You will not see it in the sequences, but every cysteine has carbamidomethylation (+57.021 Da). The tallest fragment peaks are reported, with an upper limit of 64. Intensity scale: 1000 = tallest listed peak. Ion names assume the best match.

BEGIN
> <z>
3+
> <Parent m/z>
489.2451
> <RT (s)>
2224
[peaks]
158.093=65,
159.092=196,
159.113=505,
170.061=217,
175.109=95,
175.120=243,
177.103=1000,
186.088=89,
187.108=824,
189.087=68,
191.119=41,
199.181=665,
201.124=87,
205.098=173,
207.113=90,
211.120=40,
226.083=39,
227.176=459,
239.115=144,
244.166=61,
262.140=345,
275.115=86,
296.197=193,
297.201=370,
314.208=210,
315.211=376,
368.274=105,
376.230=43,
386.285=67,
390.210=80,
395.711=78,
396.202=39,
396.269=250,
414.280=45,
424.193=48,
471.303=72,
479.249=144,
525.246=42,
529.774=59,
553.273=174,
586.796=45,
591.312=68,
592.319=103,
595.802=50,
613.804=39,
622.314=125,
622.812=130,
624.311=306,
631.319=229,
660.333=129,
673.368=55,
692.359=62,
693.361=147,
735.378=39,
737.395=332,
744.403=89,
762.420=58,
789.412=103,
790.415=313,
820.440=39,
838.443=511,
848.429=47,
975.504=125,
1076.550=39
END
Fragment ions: 158.09 y1-17; 175.12 y1; 177.10 a2; 205.10 b2; 390.21 y3; 424.19 int(ANTH); 479.25 y8-18^2+; 529.77 y9-18^2+; 553.27 y4; 586.80 y10-18^2+; 595.80 y10^2+; 622.31 y11-18^2+; 622.81 y11-17^2+; 624.31 y5; 631.32 y11^2+; 737.40 y6; 820.44 y7-18; 838.44 y7; 975.50 y8; 1076.55 y9
Best hit: GFANTHTLAYQSR
Reliability: 0.99
Molecular formula: C64H96N20O20
Error: +1.7 ppm
Protein match: Ferrochelatase (CHLRE_07g339750v5, A0A2K3DKI3)
Position in protein: 315-327
Protein's organism: Chlamydomonas reinhardtii
Observed mass: 1464.713 Da

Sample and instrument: The sample under study is from Chlamydomonas reinhardtii. The study examines how the LHC-like protein LHL4, induced by UV-B and blue light photoreceptor signalling in Chlamydomonas reinhardtii, protects photosystem II under light stress. Crosslinking mass spectrometry was applied to LHL4-containing blue native gel bands from thylakoids to map its interaction with monomeric photosystem II core complexes. Mildly lysed cells crosslinked with DMTMM, thylakoids purified and separated by BN-PAGE; LHL4 bands excised, re-crosslinked, in-gel digested; 180 min LC gradient, Orbitrap Exploris 480, stepped HCD, charge 3-8. Proteins were proteolysed with trypsin. Tandem mass spectra were obtained on Orbitrap Exploris 480.